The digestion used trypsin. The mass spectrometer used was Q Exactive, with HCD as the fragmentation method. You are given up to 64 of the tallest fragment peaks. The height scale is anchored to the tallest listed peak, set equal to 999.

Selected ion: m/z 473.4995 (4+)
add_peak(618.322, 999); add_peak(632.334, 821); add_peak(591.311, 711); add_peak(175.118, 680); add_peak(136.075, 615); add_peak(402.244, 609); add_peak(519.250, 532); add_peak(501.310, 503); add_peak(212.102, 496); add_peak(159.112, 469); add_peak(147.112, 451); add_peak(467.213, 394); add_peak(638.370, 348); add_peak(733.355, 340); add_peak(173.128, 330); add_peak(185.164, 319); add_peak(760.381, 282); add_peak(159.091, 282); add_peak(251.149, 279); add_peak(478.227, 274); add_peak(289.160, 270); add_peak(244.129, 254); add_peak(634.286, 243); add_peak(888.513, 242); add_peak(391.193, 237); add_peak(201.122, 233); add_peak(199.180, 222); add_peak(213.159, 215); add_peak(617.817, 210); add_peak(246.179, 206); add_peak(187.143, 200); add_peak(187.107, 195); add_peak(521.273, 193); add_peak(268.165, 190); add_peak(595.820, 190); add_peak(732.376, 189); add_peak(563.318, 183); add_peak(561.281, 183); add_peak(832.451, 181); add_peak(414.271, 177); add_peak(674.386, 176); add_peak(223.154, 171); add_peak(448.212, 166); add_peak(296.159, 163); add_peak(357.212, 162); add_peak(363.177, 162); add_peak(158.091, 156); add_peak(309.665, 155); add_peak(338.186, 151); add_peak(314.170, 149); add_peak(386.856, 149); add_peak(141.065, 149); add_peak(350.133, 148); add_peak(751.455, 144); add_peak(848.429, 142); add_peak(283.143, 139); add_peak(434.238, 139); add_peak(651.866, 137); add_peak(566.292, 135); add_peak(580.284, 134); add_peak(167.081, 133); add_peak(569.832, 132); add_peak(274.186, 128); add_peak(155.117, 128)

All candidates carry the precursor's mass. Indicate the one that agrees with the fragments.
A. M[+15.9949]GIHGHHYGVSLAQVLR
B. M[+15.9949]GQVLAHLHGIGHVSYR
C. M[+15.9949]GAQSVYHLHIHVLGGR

Choose C, M[+15.9949]GAQSVYHLHIHVLGGR. b and y ions that find a matching peak: 1 for A, 2 for B and 8 for C.

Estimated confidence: 99%
Annotated peaks: y1 (175.118) | y3 (289.160) | y4 (402.244) | y5 (501.310) | y6 (638.370) | y7 (751.455) | y8 (888.513) | y10++ (569.832) | y1-NH3 (158.091) | b2-CH4SO (141.065) | b3-CH4SO (212.102) | int. QSVY (478.227) | imm. Y (136.075)